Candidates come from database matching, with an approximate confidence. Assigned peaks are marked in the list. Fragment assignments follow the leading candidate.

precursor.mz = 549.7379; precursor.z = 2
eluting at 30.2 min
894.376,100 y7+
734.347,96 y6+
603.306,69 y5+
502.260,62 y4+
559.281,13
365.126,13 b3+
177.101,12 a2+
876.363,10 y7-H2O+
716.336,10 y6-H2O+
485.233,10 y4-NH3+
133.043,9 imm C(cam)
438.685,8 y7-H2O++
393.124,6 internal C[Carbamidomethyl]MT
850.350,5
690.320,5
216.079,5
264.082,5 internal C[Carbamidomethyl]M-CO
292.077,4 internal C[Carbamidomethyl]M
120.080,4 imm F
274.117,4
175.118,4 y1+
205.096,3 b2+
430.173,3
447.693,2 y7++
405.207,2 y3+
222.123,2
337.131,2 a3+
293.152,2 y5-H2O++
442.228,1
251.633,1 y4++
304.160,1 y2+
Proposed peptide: GFC[Carbamidomethyl]MTPTER - 0.99
Molecular formula: C45H71N13O15S2 | Monoisotopic mass: 1097.4634 Da | Intensity explained: 92% | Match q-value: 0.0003 | Order not shown by the fragments: G1-F2

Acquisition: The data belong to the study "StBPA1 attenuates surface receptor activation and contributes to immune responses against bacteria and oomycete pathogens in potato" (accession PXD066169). Sampled organism(s): Solanum tuberosum. The sample: material: recombinant protein (GST-StBPA) in vitro kinase reaction; treatment: MBP-StBAK1 kinase domain. Enzyme used for proteolysis: trypsin. Run on Q Exactive.